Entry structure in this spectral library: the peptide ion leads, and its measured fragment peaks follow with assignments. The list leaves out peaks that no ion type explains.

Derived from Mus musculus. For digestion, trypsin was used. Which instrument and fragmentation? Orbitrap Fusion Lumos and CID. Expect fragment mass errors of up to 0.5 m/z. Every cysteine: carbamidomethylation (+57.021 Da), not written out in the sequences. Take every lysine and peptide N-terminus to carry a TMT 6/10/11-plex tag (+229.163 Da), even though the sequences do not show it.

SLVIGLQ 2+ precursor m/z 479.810
147.0 176 y1+
260.1 73 y2+
317.1 196 y3+ or b1+
430.3 479 y4+ or b2+
471.0 645 prec-H2O++
529.3 315 y5+ or b3+
642.4 401 y6+
699.4 220 b5+
812.5 999 b6+
813.5 134 b6+ 13C
Probability: 98%

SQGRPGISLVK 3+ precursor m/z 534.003
329.8 826 b4++
358.3 861 y1-H2O+
376.3 999 y1+
475.3 924 y2+
476.3 235 y2+ 13C
502.2 242 b3+
506.7 393 b8++
528.1 568 prec-H2O+++
563.5 281 b9++
588.4 441 y3+
613.1 520 b10++
641.3 645 b4-NH3+
675.4 779 y4+
676.5 237 y4+ 13C
795.4 305 b6-NH3+
942.6 493 y7+
943.5 237 y7+ 13C
Probability: 99%

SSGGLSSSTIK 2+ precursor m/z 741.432
489.4 199 y2+
518.2 275 b4+
631.5 280 b5+
677.4 224 y4+
732.5 999 prec-H2O++
851.4 370 y6+
993.5 316 b9+
1106.6 288 b10+
1165.6 286 y10+
Probability: 99%